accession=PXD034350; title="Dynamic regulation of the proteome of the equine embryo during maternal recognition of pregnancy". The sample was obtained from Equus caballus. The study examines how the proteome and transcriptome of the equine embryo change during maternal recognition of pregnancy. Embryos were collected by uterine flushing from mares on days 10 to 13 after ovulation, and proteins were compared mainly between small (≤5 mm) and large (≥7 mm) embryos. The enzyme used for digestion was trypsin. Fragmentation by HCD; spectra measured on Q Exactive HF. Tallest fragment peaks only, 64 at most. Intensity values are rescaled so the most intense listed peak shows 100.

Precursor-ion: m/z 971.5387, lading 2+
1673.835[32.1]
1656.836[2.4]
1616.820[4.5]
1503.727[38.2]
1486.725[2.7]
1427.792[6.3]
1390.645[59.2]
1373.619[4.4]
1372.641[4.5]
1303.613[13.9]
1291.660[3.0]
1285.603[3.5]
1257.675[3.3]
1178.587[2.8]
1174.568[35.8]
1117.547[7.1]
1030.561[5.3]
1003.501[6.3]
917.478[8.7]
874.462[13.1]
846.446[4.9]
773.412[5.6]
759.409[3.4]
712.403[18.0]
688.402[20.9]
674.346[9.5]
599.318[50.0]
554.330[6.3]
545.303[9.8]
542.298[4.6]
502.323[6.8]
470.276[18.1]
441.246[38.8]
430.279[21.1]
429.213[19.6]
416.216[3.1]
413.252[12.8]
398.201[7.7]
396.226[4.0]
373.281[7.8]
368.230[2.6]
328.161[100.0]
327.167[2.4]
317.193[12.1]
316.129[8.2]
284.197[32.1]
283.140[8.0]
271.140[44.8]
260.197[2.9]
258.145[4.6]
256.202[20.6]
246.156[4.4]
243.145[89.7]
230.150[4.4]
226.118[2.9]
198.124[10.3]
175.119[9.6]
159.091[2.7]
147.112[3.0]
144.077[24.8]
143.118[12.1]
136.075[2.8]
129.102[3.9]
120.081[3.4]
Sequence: [+57.0215]-SLSAVGLNLIASGGTANALR (40%)
Precursor neutral mass: 1941.063 Da
Interpreted peaks: 175.119 [y1], 230.150 [a2], 258.145 [b2], 327.167 [b3-H2O], 398.201 [b4-H2O], 416.216 [b4], 759.409 [y8], 846.446 [y9], 917.478 [y10], 1030.561 [y11], 1257.675 [y13], 1427.792 [y15]